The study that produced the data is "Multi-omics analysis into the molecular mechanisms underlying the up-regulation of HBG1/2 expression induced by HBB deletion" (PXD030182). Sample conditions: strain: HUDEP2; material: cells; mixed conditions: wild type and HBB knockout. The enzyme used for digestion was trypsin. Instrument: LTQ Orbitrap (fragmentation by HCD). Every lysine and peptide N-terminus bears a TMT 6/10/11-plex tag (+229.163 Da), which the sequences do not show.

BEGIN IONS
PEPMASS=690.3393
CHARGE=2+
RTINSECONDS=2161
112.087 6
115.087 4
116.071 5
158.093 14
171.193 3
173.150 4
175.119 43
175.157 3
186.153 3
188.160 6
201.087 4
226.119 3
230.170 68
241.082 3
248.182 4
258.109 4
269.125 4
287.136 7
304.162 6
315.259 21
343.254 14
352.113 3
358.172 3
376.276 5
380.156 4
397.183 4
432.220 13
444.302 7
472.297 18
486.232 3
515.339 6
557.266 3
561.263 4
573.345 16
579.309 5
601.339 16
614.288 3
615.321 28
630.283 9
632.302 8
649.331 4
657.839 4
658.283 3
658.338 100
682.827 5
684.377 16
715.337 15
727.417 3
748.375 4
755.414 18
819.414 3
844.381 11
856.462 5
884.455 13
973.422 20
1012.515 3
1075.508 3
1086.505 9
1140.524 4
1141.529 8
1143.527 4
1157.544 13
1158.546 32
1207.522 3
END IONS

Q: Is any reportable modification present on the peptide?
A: Yes, the following: oxidation on M4.

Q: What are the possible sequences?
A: IEEM(+15.99)AEQER
Assignment confidence: 99%

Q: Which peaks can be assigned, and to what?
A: 175.119 = y1, 304.162 = y2, 432.220 = y3, 561.263 = y4, 632.302 = y5, 343.254 = b1, 472.297 = b2, 601.339 = b3, 748.375 = b4, 819.414 = b5, 158.093 = y1-NH3, 287.136 = y2-NH3, 614.288 = y5-H2O, 715.337 = y6-CH4SO, 844.381 = y7-CH4SO, 973.422 = y8-CH4SO, 684.377 = b4-CH4SO, 755.414 = b5-CH4SO, 884.455 = b6-CH4SO, 1012.515 = b7-CH4SO, 315.259 = a1, 444.302 = a2, 573.345 = a3, 658.338 = parent-CH4SO++, 112.087 = imm(R-NH3), 230.170 = intact tag

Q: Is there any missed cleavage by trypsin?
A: The peptide contains none.